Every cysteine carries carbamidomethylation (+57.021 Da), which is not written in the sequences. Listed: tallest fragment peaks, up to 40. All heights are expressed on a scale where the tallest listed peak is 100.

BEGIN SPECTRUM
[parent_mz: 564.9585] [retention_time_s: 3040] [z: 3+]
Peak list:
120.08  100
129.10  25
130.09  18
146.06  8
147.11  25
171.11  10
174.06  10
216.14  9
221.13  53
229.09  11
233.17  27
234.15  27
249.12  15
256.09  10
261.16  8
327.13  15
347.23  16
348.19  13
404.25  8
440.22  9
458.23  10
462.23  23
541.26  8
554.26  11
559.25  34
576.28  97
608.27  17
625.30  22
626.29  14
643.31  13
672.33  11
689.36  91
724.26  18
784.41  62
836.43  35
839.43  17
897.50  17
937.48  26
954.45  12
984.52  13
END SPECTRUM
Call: LGQN[Deamidated]GTAITFINNNSK
Confidence in the match: probable, 90%
Competing matches: LGQ[Deamidated]NGTAITFINNNSK, unlikely, 10%
The peaks do not settle the modification site.
Elemental formula: C72H117N21O26 | Theoretical neutral mass: 1691.8479 Da | Bond coverage: 10 of 15 | Source protein: Probable ATP-dependent RNA helicase DDX59 (DDX59, Q5T1V6) | Residues: 539-554 | Order taken from the database: L1-G2, Q3-A7
Peak annotations (top candidate): 147.11: y1, 234.15: y2, 348.19: y3, 462.23: y4, 576.28: y5, 689.36: y6, 836.43: y7, 937.48: y8, 171.11: b2, 643.31: b7, 129.10: y1-H2O, 130.09: y1-NH3, 216.14: y2-H2O, 559.25: y5-NH3, 672.33: y6-NH3, 554.26: b6-H2O, 625.30: b7-H2O, 839.43: b9-H2O, 221.13: internal TF-CO, 229.09: internal NN, 233.17: internal FI-CO, 249.12: internal TF, 261.16: internal FI, 120.08: imm. F

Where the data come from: Sample organism: Homo sapiens. Digestion enzyme: trypsin. The data were collected using HCD fragmentation.